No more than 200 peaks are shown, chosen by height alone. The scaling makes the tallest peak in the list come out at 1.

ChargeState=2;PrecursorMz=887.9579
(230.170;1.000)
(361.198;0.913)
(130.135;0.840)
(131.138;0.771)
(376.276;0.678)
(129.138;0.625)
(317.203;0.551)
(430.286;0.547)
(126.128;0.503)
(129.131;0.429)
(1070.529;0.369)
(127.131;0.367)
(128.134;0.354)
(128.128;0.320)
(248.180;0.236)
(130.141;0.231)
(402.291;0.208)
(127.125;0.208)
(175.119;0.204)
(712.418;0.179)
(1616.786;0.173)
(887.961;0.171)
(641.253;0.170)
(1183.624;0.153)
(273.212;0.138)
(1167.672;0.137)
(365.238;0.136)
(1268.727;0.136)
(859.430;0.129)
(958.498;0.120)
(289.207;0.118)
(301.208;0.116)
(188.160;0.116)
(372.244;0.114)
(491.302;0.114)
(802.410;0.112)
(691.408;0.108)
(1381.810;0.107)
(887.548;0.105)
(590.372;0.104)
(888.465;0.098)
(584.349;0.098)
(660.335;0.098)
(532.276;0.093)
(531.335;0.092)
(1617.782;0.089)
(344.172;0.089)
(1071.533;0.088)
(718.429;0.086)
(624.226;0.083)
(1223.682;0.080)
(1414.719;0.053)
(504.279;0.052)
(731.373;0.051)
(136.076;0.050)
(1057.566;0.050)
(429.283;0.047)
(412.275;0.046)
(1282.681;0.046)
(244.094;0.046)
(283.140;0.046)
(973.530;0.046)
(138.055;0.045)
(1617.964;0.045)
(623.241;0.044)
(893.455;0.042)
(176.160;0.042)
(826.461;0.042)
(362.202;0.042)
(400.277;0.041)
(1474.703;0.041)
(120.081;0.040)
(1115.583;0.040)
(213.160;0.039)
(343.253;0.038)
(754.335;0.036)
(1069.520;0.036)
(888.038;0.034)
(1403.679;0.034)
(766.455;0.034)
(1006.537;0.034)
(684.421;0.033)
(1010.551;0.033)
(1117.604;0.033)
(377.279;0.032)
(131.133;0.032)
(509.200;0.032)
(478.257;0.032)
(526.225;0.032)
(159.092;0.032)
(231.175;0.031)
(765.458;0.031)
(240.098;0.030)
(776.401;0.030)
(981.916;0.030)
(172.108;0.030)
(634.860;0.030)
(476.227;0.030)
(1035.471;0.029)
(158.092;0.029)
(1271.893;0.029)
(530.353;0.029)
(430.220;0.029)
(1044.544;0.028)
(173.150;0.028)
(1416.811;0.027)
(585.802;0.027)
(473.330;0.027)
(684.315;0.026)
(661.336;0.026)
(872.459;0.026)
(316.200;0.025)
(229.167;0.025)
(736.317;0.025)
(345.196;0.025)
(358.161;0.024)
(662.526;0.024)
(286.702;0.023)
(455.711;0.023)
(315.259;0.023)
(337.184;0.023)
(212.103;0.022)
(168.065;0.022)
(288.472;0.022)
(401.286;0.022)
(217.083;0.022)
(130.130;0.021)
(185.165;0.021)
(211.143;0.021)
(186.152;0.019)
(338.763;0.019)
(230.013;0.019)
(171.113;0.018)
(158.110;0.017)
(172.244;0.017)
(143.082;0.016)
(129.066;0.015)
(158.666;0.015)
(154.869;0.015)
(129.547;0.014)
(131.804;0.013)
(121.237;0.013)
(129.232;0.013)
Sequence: [+229.1629]-AAC[+57.0215]QAAGVVIEDWR
Conf.: very high, 99%
Modifications: a TMT 6/10/11-plex tag on the N-terminus and carbamidomethylation on C3 | Chemical formula: C74[13C]4H124N21[15N]O23S | Mass error: -1.3 ppm | Intensity explained: 55% | Cleavages seen: 12 of 13 | Neutral mass: 1773.901 Da | Peptide ends: one end was not made by the enzyme | Residues whose order the peaks leave open: I10-E11
Peak assignments: 126.128 reporter, 127.125 reporter, 127.131 reporter, 128.128 reporter, 128.134 reporter, 129.131 reporter, 129.138 reporter, 130.130 reporter, 130.135 reporter, 130.141 reporter, 131.133 reporter, 131.138 reporter, 158.092 y1-17, 159.092 immonium W, 175.119 y1, 230.170 whole tag, 231.175 whole tag 13C, 273.212 a1, 301.208 b1, 344.172 y2-17, 358.161 int IED, 361.198 y2, 362.202 y2 13C, 372.244 b2, 476.227 y3, 478.257 y8-18^2, 504.279 a3, 532.276 b3, 660.335 b4, 661.336 b4 13C, 731.373 b5, 802.410 b6, 859.430 b7, 887.961 prec^2, 888.465 prec^2 13C, 958.498 b8, 1044.544 y9, 1057.566 b9, 1115.583 y10, 1403.679 y12, 1414.719 b12, 1474.703 y13

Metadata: Material from Homo sapiens was analysed. Sample details: material: lung tissue; clinical group: never-smoker lung adenocarcinoma without EGFR or ALK alteration; extract: tryptic peptides, high-pH reversed-phase fraction, global proteome; fraction: 6. The peptides come from proteins digested with trypsin. Fragmentation was carried out by HCD, with Q Exactive as the instrument.